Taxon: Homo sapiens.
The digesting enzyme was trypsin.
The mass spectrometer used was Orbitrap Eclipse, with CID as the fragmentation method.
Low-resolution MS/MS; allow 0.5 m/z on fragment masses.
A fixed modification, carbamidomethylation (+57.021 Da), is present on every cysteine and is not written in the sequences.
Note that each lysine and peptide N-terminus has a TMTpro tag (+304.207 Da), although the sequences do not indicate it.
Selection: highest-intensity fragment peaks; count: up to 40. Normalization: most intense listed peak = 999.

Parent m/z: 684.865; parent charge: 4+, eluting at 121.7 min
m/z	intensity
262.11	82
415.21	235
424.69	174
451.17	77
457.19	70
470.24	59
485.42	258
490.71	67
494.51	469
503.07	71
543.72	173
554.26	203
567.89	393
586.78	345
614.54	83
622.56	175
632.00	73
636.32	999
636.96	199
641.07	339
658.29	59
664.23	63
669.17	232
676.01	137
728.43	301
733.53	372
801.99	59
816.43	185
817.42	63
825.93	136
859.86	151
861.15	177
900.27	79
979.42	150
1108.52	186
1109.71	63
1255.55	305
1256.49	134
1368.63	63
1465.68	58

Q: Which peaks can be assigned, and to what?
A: {"262.11": "y2", "554.26": "y4", "669.17": "y5", "816.43": "y6", "979.42": "y7", "1108.52": "y8", "1255.55": "y9", "1368.63": "y10", "1465.68": "y11", "733.53": "y11^2", "801.99": "y12^2", "494.51": "b3^2", "567.89": "b4^2", "636.32": "b5^2", "543.72": "b8^3", "586.78": "b9^3", "641.07": "b10^3", "728.43": "b12^3", "825.93": "b14^3", "485.42": "b3-H2O^2", "676.01": "y10-H2O^2 or b6-H2O^2", "817.42": "y6 iso1", "1109.71": "y8 iso1", "1256.49": "y9 iso1"}

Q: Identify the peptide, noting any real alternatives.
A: LKHFHPLFEYFDYESR (very high, 99%)